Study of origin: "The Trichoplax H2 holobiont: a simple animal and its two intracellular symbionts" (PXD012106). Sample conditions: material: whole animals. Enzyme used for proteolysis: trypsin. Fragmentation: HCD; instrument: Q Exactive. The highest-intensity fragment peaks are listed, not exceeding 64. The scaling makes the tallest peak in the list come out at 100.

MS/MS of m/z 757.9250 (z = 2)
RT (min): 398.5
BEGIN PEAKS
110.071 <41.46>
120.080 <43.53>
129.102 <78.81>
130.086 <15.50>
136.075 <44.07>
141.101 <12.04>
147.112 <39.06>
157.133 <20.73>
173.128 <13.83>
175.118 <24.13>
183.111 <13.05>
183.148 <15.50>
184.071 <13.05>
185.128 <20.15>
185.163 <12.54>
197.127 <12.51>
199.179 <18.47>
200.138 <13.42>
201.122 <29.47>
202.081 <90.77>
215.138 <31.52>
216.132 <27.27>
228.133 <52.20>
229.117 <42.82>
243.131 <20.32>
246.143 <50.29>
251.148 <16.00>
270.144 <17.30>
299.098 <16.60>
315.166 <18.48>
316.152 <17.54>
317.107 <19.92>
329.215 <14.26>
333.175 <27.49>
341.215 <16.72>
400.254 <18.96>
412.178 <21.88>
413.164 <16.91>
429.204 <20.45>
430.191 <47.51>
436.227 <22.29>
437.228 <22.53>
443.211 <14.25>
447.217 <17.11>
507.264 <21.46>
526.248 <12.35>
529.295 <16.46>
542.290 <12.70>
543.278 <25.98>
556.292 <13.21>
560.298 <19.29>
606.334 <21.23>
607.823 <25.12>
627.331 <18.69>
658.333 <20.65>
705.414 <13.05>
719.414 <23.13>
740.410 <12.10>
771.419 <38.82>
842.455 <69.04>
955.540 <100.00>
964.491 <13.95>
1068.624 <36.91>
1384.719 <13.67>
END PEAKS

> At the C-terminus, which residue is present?
That is leucine or isoleucine (L/I).

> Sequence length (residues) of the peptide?
Peptide length = 14 residues.

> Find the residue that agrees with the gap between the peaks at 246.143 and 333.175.
Observed difference: 87.032. Matching residue: serine (S). Residue mass: 87.032.

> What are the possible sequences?
SKLAEEIAILNSNL (confidence 0.99)

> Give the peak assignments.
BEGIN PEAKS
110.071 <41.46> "?"
120.080 <43.53> "?"
129.102 <78.81> "?"
130.086 <15.50> "?"
136.075 <44.07> "?"
141.101 <12.04> "?"
147.112 <39.06> "?"
157.133 <20.73> "?"
173.128 <13.83> "?"
175.118 <24.13> "?"
183.111 <13.05> "?"
183.148 <15.50> "?"
184.071 <13.05> "?"
185.128 <20.15> "?"
185.163 <12.54> "?"
197.127 <12.51> "?"
199.179 <18.47> "?"
200.138 <13.42> "?"
201.122 <29.47> "?"
202.081 <90.77> "?"
215.138 <31.52> "?"
216.132 <27.27> "b2"
228.133 <52.20> "y2-H2O"
229.117 <42.82> "y2-NH3"
243.131 <20.32> "?"
246.143 <50.29> "y2"
251.148 <16.00> "?"
270.144 <17.30> "?"
299.098 <16.60> "?"
315.166 <18.48> "y3-H2O"
316.152 <17.54> "y3-NH3"
317.107 <19.92> "?"
329.215 <14.26> "b3"
333.175 <27.49> "y3"
341.215 <16.72> "int(ILN)"
400.254 <18.96> "b4"
412.178 <21.88> "?"
413.164 <16.91> "?"
429.204 <20.45> "y4-H2O"
430.191 <47.51> "y4-NH3"
436.227 <22.29> "?"
437.228 <22.53> "?"
443.211 <14.25> "int(LAEE)"
447.217 <17.11> "y4"
507.264 <21.46> "?"
526.248 <12.35> "?"
529.295 <16.46> "b5"
542.290 <12.70> "y5-H2O"
543.278 <25.98> "y5-NH3"
556.292 <13.21> "?"
560.298 <19.29> "y5"
606.334 <21.23> "?"
607.823 <25.12> "?"
627.331 <18.69> "?"
658.333 <20.65> "b6"
705.414 <13.05> "?"
719.414 <23.13> "?"
740.410 <12.10> "?"
771.419 <38.82> "b7"
842.455 <69.04> "b8"
955.540 <100.00> "b9"
964.491 <13.95> "?"
1068.624 <36.91> "b10"
1384.719 <13.67> "?"
END PEAKS

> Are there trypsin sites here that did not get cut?
Yes, 1: after K2.